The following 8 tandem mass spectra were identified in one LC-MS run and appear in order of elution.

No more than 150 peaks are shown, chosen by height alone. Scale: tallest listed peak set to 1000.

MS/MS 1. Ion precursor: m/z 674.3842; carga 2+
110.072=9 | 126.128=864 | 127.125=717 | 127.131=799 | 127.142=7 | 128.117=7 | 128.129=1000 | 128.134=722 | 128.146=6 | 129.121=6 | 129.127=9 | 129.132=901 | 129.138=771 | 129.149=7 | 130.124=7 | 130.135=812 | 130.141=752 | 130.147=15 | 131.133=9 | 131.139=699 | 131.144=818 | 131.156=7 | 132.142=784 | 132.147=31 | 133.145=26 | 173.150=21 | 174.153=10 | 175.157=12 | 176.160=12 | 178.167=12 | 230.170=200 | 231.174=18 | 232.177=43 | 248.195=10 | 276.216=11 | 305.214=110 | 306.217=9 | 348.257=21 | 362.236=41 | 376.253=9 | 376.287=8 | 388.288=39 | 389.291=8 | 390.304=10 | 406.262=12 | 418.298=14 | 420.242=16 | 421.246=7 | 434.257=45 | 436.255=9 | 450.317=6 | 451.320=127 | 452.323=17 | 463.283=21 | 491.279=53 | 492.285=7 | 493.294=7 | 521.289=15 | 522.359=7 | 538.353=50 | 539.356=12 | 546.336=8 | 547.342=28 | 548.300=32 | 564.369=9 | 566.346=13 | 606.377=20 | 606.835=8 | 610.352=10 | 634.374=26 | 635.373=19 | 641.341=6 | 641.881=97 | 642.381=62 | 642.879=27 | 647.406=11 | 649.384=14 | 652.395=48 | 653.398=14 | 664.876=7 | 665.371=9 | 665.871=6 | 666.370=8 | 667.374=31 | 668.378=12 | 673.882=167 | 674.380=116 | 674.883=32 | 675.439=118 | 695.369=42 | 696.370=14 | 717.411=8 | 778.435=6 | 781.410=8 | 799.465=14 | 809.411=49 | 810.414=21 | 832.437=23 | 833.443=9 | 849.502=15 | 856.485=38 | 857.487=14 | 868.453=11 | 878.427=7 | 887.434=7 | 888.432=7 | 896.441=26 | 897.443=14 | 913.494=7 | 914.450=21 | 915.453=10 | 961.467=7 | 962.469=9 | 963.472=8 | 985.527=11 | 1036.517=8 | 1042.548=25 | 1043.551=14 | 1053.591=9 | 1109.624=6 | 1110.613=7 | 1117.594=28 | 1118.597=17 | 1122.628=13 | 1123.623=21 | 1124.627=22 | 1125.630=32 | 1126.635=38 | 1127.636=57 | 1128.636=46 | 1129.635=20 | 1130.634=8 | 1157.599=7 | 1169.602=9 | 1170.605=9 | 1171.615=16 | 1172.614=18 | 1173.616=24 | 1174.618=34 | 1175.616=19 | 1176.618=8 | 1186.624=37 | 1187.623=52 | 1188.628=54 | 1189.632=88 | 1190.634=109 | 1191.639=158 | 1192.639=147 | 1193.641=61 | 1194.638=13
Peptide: [TMTpro]-GEGFNSK[TMTpro] as its M+1 isotope, almost certain, 99%
Elemental formula: C47[13C]14H97N11[15N]4O18 | Order not shown by the fragments: none
Peaks accounted for: reporter 126.128; reporter 127.125; reporter 127.131; reporter 128.129; reporter 128.134; reporter 129.127; reporter 129.132; reporter 129.138; reporter 130.135; reporter 130.141; reporter 130.147; reporter 131.133; reporter 131.139; reporter 131.144; reporter 132.142; reporter 132.147; reporter 133.145; cleaved tag 305.214; cleaved tag M+1 306.217; b1 362.236; y1 451.320; y1 M+1 452.323; a2 463.283; b2 491.279; b2 M+1 492.285; y2 538.353; y2 M+1 539.356; b3 548.300; y3 652.395; y3 M+1 653.398; prec-H2O(2+) 664.876; prec-NH3(2+) 665.371; prec-NH3(2+) M+1 665.871; prec-NH3(2+) M+2 666.370; a4 667.374; a4 M+1 668.378; prec(2+) 673.882; prec(2+) M+1 674.380; prec(2+) M+2 674.883; b4 695.369; b4 M+1 696.370; y4 799.465; b5 809.411; b5 M+1 810.414; y5 856.485; y5 M+1 857.487; a6 868.453; b6-H2O 878.427; b6 896.441; b6 M+1 897.443; y6 985.527

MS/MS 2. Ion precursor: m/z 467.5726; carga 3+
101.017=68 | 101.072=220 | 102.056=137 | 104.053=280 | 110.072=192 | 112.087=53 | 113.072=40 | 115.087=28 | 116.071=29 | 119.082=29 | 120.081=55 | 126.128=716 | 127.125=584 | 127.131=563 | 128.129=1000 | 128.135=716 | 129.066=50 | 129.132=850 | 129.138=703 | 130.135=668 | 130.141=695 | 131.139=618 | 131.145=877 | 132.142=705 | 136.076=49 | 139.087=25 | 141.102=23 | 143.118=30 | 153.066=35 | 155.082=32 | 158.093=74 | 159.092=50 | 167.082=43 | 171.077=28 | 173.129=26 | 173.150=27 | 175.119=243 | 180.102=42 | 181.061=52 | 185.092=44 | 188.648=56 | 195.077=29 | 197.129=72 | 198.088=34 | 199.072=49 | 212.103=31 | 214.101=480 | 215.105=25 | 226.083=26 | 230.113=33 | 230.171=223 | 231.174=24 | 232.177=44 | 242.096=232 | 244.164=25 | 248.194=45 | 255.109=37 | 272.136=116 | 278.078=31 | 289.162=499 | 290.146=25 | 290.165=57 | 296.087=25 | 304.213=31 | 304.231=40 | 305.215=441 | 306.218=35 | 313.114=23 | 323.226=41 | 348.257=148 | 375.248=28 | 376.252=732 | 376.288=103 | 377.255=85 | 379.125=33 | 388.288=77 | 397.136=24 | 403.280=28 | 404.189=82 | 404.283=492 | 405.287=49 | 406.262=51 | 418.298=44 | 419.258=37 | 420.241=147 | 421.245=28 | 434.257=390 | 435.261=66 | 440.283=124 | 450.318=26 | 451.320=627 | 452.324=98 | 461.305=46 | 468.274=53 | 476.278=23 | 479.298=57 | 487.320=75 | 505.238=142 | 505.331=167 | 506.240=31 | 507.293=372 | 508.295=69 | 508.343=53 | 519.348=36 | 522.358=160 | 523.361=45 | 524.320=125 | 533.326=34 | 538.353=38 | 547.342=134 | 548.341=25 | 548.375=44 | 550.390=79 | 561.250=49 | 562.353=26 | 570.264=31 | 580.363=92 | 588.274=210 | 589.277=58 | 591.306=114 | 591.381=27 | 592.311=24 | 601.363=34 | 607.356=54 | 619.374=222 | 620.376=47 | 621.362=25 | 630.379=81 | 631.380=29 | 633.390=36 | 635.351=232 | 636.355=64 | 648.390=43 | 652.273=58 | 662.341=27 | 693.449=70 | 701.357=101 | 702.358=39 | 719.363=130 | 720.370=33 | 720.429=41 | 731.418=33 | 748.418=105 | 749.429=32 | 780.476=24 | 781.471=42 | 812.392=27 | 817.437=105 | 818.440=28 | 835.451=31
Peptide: [TMTpro]-AMQLM[Oxidation]TDNR as its M+1 isotope, almost certain, 99%
Elemental formula: C50[13C]7H99N15[15N]2O19S2 | Order not shown by the fragments: none
Peaks accounted for: imm. Q 101.072; imm. M 104.053; imm. R-NH3 112.087; reporter 126.128; reporter 127.125; reporter 127.131; reporter 128.129; reporter 128.135; reporter 129.132; reporter 129.138; reporter 130.135; reporter 130.141; reporter 131.139; reporter 131.145; reporter 132.142; y1-NH3 158.093; y1 175.119; y2-NH3 272.136; y2 289.162; y2 M+1 290.165; cleaved tag 305.215; cleaved tag M+1 306.218; a1 348.257; b1 376.252; b1 M+1 377.255; y3 404.189; a2 479.298; y4 505.238; y4 M+1 506.240; b2 507.293; b2 M+1 508.295; y5-CH4SO 588.274; y5-CH4SO M+1 589.277; a3 607.356; b3 635.351; b3 M+1 636.355; y5 652.273; y6-CH4SO 701.357; y6-CH4SO M+1 702.358

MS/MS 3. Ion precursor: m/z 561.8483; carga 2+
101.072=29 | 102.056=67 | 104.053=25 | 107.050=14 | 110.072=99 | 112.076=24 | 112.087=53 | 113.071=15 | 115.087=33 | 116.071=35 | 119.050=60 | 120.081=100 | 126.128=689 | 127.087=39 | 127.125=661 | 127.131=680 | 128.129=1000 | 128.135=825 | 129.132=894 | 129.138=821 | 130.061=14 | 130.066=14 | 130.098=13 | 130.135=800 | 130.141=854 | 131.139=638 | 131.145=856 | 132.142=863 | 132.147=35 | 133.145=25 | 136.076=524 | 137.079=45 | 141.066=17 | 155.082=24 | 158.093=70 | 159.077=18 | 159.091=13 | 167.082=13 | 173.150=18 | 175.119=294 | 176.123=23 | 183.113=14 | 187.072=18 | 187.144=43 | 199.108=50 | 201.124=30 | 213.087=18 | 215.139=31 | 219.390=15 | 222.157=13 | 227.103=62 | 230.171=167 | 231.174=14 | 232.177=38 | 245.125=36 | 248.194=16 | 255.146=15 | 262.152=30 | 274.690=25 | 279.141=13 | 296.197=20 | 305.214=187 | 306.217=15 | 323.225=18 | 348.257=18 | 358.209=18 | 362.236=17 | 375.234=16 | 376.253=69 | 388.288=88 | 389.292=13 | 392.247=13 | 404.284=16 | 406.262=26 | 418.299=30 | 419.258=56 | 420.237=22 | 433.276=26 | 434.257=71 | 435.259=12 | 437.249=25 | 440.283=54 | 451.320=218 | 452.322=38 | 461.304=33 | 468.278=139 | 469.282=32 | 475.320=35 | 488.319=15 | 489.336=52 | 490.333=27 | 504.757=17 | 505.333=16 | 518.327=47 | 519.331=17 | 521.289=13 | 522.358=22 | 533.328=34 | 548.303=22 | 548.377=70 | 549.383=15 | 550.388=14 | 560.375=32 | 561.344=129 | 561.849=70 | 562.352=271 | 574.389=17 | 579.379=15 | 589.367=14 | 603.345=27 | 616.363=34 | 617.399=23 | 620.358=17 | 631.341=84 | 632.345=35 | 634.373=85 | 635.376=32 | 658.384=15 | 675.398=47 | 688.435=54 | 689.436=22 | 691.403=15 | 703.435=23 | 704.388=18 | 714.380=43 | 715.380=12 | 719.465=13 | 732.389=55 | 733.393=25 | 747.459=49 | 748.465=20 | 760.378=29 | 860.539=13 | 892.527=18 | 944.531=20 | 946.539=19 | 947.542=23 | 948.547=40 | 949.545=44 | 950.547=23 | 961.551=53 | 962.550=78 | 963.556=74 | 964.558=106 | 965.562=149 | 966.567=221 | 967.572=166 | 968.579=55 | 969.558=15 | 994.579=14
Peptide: [TMTpro]-EVTLLSR as its M+1 isotope, highly likely, 90%; alternatively [TMTpro]-EVTLISR as its M+1 isotope, less likely, 5%
Elemental formula: C43[13C]7H89N11[15N]2O15 | Order not shown by the fragments: none
Peaks accounted for, taking the likeliest candidate: imm. E 102.056; imm. R-NH3 112.087; reporter 126.128; reporter 127.125; reporter 127.131; reporter 128.129; reporter 128.135; reporter 129.132; reporter 129.138; reporter 130.135; reporter 130.141; reporter 131.139; reporter 131.145; reporter 132.142; reporter 132.147; reporter 133.145; y1-NH3 158.093; y1 175.119; y1 M+1 176.123; y2-NH3 245.125; y2 262.152; cleaved tag 305.214; cleaved tag M+1 306.217; y3-NH3 358.209; y3 375.234; a1 406.262; b1 434.257; b1 M+1 435.259; y4 488.319; a2 505.333; b2 533.328; prec(2+) 561.344; prec(2+) M+1 561.849; y5 589.367; b3-H2O 616.363; b3 634.373; b3 M+1 635.376; y6 688.435; y6 M+1 689.436; a4 719.465; b4 747.459; b4 M+1 748.465; b5 860.539

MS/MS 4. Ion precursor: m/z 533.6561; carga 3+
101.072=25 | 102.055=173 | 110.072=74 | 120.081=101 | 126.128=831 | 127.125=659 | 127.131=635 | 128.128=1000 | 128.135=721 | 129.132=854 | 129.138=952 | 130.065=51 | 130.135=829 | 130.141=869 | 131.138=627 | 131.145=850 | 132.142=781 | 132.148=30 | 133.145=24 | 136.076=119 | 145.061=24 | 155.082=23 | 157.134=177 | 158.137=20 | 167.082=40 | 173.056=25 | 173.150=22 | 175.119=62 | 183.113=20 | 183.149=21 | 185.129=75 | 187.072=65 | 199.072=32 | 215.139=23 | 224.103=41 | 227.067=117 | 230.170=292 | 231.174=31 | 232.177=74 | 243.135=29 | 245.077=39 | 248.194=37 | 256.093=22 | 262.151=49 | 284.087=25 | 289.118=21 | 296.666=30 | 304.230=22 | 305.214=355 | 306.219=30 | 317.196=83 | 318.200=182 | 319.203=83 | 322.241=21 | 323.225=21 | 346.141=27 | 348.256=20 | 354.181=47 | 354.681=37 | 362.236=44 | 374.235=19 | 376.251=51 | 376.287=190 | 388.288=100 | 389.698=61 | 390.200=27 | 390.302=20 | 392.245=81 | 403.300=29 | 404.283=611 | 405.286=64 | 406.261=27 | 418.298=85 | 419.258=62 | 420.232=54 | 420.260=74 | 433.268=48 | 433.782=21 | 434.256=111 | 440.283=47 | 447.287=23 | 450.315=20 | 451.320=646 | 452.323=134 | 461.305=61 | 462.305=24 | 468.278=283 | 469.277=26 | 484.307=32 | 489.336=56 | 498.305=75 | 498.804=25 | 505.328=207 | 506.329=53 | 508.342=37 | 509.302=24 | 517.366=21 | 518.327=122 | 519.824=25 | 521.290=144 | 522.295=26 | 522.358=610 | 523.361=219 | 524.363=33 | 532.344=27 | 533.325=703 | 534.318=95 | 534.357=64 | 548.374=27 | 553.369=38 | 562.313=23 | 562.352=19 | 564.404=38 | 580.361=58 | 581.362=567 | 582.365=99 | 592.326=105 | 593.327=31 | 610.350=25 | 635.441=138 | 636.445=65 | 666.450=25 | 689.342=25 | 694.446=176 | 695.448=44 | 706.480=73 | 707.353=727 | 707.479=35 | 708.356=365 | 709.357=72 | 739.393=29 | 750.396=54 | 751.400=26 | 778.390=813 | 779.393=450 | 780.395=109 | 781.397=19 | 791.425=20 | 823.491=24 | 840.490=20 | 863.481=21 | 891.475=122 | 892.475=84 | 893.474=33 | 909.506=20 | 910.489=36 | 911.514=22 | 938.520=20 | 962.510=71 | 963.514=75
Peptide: [TMTpro]-SEADALAIAK[TMTpro] as its M+2 isotope, almost certain, 99%
Elemental formula: C58[13C]14H123N13[15N]4O22 | Order not shown by the fragments: none
Peaks accounted for: imm. E 102.055; reporter 126.128; reporter 127.125; reporter 127.131; reporter 128.128; reporter 128.135; reporter 129.132; reporter 129.138; reporter 130.135; reporter 130.141; reporter 131.138; reporter 131.145; reporter 132.142; reporter 132.148; reporter 133.145; cleaved tag 305.214; cleaved tag M+1 306.219; b1 392.245; y1 451.320; y1 M+1 452.323; y2-NH3 505.328; y2-NH3 M+1 506.329; b2 521.290; b2 M+1 522.295; y2 522.358; y2 M+1 523.361; y2 M+2 524.363; b3 592.326; b3 M+1 593.327; y3 635.441; y3 M+1 636.445; b4-H2O 689.342; y4 706.480; b4 707.353; y4 M+1 707.479; b4 M+1 708.356; b4 M+2 709.357; a5 750.396; a5 M+1 751.400; b5 778.390; b5 M+1 779.393; b5 M+2 780.395; b5 M+3 781.397; a6 863.481; b6 891.475; b6 M+1 892.475; b6 M+2 893.474; b7 962.510; b7 M+1 963.514

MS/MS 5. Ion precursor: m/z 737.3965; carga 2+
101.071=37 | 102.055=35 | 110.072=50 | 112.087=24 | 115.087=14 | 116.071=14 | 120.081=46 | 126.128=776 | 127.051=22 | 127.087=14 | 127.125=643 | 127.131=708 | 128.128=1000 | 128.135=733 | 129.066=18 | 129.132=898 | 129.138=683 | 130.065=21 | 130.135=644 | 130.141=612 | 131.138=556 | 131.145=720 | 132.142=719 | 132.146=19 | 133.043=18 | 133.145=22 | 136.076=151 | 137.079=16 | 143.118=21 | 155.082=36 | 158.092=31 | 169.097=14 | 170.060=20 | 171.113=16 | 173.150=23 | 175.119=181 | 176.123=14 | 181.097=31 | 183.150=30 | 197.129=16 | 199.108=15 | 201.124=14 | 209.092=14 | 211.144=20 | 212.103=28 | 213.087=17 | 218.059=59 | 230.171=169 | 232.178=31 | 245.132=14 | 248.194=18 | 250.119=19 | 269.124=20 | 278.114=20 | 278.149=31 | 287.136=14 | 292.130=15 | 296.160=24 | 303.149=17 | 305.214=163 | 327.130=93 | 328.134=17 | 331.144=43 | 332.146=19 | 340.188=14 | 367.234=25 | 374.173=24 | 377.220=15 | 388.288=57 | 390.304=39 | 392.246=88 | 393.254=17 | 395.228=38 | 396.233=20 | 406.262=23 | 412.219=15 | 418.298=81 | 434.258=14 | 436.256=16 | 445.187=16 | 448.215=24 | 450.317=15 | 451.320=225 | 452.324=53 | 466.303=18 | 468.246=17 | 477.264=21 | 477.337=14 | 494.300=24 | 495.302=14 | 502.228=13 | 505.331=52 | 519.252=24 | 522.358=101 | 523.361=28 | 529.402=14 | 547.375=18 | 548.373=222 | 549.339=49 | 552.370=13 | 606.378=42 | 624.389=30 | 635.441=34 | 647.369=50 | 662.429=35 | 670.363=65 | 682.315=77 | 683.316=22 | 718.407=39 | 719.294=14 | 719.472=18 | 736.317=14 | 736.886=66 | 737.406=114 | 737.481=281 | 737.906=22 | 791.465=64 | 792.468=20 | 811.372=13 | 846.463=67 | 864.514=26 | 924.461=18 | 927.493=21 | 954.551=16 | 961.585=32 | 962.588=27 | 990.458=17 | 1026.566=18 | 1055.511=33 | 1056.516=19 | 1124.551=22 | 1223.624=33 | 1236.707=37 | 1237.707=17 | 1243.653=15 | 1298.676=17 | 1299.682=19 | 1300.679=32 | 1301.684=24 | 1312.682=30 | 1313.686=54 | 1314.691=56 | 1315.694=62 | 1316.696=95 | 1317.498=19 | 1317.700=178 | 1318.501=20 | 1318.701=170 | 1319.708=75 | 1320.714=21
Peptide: [TMTpro]-LMLEYAGSER as its M+1 isotope, almost certain, 99%
Elemental formula: C58[13C]7H106N14[15N]2O20S | Order not shown by the fragments: G7-E9
Peaks accounted for: imm. E 102.055; imm. R-NH3 112.087; reporter 126.128; reporter 127.125; reporter 127.131; reporter 128.128; reporter 128.135; reporter 129.132; reporter 129.138; reporter 130.135; reporter 130.141; reporter 131.138; reporter 131.145; reporter 132.142; reporter 132.146; reporter 133.145; imm. Y 136.076; imm. Y M+1 137.079; y1-NH3 158.092; y1 175.119; y1 M+1 176.123; y2-NH3 287.136; cleaved tag 305.214; a1 390.304; b1 418.298; y4 448.215; y5-NH3 502.228; y5 519.252; b2 549.339; b3 662.429; y6 682.315; y6 M+1 683.316; prec(2+) 736.886; b4 791.465; b4 M+1 792.468

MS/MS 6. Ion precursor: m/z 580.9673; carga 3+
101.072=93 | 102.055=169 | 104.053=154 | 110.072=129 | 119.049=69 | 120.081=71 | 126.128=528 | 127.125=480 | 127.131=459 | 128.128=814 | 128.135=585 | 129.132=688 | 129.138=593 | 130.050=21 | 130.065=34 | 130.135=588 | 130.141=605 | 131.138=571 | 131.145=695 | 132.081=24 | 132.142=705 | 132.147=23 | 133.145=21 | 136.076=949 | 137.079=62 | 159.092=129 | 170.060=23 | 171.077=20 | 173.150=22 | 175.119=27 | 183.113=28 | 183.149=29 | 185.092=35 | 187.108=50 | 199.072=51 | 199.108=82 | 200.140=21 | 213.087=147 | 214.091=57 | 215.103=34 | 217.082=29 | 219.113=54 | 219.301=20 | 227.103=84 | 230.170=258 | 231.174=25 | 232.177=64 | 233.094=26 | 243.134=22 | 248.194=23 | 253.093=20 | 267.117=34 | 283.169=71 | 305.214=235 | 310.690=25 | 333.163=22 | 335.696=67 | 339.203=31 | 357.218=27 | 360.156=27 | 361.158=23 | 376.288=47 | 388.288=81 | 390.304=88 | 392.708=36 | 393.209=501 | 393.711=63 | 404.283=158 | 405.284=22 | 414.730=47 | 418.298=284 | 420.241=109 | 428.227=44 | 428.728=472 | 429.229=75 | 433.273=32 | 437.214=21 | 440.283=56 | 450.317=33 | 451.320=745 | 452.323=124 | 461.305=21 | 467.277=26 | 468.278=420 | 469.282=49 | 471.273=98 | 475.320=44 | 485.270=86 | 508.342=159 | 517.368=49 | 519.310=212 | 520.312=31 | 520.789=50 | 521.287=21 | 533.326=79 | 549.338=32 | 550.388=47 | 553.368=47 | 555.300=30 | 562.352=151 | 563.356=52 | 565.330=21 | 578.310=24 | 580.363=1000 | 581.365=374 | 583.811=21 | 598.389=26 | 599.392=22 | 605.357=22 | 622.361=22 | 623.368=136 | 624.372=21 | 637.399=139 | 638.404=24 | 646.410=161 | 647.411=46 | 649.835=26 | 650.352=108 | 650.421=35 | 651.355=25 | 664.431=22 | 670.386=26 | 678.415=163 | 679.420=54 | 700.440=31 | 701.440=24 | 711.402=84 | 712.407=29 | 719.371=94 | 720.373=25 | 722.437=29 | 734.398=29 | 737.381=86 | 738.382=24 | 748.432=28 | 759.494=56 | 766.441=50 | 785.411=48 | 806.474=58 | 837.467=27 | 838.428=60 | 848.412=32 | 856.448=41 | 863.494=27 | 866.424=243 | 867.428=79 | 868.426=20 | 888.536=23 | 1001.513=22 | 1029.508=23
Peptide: [TMTpro]-VDMSEYMEK[TMTpro] as its M+1 isotope, almost certain, 99%
Elemental formula: C63[13C]14H124N12[15N]4O24S2 | Order not shown by the fragments: M7-E8
Peaks accounted for: imm. E 102.055; imm. M 104.053; reporter 126.128; reporter 127.125; reporter 127.131; reporter 128.128; reporter 128.135; reporter 129.132; reporter 129.138; reporter 130.135; reporter 130.141; reporter 131.138; reporter 131.145; reporter 132.142; reporter 132.147; reporter 133.145; imm. Y 136.076; imm. Y M+1 137.079; cleaved tag 305.214; a1 376.288; b1 404.283; b1 M+1 405.284; y4-H2O(2+) 428.728; y4-H2O(2+) M+1 429.229; y1 451.320; y1 M+1 452.323; b2 519.310; b2 M+1 520.312; y2-H2O 562.352; y2-H2O M+1 563.356; a3 622.361; a3 M+1 623.368; a3 M+2 624.372; b3 650.352; b3 M+1 651.355; y3 711.402; y3 M+1 712.407; b4-H2O 719.371; b4-H2O M+1 720.373; b4 737.381; b4 M+1 738.382; a5 838.428; b5-H2O 848.412; y4-H2O 856.448; b5 866.424; b5 M+1 867.428; b5 M+2 868.426

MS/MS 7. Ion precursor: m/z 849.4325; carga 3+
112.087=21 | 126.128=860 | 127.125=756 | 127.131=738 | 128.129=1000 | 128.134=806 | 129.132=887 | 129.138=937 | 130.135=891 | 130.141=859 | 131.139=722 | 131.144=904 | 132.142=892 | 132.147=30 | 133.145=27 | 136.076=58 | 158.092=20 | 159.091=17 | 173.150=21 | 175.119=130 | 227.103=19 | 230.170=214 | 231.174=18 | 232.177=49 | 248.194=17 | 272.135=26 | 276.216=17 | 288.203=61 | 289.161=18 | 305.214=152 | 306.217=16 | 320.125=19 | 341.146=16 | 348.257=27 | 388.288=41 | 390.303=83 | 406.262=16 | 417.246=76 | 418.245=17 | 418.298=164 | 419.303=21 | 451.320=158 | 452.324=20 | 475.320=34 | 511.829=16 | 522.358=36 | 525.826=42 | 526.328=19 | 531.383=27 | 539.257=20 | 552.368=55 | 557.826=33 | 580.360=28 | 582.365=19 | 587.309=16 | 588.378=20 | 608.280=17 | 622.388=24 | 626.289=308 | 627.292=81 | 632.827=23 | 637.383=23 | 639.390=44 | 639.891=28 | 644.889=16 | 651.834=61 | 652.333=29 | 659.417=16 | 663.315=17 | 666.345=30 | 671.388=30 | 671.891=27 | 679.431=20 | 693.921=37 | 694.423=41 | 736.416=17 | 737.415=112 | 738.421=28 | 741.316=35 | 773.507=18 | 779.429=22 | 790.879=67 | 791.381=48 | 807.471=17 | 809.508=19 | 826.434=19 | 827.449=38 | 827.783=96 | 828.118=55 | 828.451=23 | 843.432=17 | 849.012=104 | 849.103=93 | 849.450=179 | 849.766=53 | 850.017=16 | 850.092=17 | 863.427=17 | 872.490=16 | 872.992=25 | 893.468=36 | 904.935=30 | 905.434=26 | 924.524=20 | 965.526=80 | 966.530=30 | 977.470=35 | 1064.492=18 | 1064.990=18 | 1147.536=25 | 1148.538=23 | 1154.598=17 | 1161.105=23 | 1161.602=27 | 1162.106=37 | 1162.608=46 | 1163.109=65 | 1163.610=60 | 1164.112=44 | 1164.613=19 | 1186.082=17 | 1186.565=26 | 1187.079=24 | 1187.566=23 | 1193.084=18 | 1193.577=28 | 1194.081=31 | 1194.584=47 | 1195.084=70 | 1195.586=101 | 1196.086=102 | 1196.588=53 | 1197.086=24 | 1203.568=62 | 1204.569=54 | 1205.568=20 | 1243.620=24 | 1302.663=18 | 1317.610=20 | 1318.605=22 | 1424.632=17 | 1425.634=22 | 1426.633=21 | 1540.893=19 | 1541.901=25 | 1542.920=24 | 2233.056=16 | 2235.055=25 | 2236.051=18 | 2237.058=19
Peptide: [TMTpro]-IGFDLDYDEK[TMTpro]DSSYNR as its M+1 isotope, almost certain, 99%
Elemental formula: C100[13C]14H171N23[15N]4O38 | Order not shown by the fragments: L5-D6, Y7-D8, S13-Y14
Peaks accounted for: imm. R-NH3 112.087; reporter 126.128; reporter 127.125; reporter 127.131; reporter 128.129; reporter 128.134; reporter 129.132; reporter 129.138; reporter 130.135; reporter 130.141; reporter 131.139; reporter 131.144; reporter 132.142; reporter 132.147; reporter 133.145; imm. Y 136.076; y1-NH3 158.092; y1 175.119; y2-NH3 272.135; y2 289.161; cleaved tag 305.214; cleaved tag M+1 306.217; int. GFD 320.125; a1 390.303; b1 418.298; b1 M+1 419.303; b2 475.320; y4 539.257; y7(2+) 587.309; y5-H2O 608.280; b3 622.388; y5 626.289; y5 M+1 627.292; y8(2+) 651.834; y8(2+) M+1 652.333; b4 737.415; b4 M+1 738.421; y6 741.316; y10(2+) 790.879; y10(2+) M+1 791.381; y12(2+) 904.935; y12(2+) M+1 905.434; b6 965.526; b6 M+1 966.530; y15(2+) 1064.492; y15(2+) M+1 1064.990; b8 1243.620; y8 1302.663

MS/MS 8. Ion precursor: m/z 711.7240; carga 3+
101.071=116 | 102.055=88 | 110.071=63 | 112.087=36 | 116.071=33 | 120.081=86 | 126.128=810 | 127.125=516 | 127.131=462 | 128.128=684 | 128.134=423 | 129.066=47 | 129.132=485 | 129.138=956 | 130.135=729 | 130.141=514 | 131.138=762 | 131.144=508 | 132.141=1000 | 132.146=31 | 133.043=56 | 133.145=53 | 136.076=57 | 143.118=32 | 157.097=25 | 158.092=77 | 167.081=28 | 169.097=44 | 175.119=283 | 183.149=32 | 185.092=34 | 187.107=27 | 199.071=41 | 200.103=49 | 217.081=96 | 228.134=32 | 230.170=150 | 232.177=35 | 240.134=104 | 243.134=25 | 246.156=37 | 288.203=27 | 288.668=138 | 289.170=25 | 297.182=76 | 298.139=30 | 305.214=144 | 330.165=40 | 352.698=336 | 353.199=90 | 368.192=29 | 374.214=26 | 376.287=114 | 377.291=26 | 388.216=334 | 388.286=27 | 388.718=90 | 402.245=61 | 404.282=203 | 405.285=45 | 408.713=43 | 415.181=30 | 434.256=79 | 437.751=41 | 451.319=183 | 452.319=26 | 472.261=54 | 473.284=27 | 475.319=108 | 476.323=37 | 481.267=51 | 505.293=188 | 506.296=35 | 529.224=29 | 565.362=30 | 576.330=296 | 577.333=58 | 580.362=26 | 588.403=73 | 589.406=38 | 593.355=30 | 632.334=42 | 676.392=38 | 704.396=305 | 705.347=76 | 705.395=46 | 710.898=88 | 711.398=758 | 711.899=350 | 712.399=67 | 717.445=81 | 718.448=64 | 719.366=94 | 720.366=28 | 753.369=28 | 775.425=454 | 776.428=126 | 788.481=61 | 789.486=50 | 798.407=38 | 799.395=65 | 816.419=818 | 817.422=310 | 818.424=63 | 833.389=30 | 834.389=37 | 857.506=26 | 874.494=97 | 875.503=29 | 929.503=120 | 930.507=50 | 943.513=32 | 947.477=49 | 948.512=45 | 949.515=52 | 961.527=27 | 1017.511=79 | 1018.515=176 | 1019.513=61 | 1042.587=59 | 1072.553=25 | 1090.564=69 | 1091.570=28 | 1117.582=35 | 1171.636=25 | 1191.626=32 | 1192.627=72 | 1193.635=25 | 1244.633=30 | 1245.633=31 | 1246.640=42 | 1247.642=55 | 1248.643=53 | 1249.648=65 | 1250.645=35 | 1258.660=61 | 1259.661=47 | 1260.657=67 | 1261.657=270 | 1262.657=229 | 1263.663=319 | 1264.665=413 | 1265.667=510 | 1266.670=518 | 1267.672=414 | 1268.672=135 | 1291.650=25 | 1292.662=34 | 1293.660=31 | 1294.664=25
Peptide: [TMTpro]-EAAQAVSELIPSTENLR as its M+1 isotope, almost certain, 99%
Elemental formula: C85[13C]7H155N23[15N]2O32 | Order not shown by the fragments: Q4-A5, T13-E14
Peaks accounted for: imm. Q 101.071; imm. E 102.055; imm. R-NH3 112.087; reporter 126.128; reporter 127.125; reporter 127.131; reporter 128.128; reporter 128.134; reporter 129.132; reporter 129.138; reporter 130.135; reporter 130.141; reporter 131.138; reporter 131.144; reporter 132.141; reporter 132.146; reporter 133.145; y1-NH3 158.092; y1 175.119; y2 288.203; cleaved tag 305.214; int. SEL 330.165; y3 402.245; y7(2+) 408.713; int. PSTE 415.181; b1 434.256; b2 505.293; b2 M+1 506.296; int. PSTEN 529.224; b3 576.330; b3 M+1 577.333; y5 632.334; y6 719.366; y6 M+1 720.366; b5 775.425; b5 M+1 776.428; y7-H2O 798.407; y7-NH3 799.395; y7 816.419; y7 M+1 817.422; y7 M+2 818.424; b6 874.494; b6 M+1 875.503; y8 929.503; y8 M+1 930.507; b7-H2O 943.513; b7 961.527; y9 1042.587; b8-H2O 1072.553; b8 1090.564; b8 M+1 1091.570; y10 1171.636; y11 1258.660; y11 M+1 1259.661; y11 M+2 1260.657

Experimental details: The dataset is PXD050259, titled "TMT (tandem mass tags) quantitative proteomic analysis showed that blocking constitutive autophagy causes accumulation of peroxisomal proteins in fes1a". The sample originates from Arabidopsis thaliana. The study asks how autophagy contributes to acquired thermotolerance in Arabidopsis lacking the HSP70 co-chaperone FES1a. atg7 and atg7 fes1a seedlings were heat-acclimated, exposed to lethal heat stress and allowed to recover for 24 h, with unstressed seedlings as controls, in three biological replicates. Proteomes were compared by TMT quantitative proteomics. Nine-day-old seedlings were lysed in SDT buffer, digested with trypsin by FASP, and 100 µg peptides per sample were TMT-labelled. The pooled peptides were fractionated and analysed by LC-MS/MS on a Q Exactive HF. Recorded for this sample: material: seedlings; medium: MS solid medium. Proteolytic enzyme: trypsin. Fragmentation: HCD; instrument: Q Exactive HF.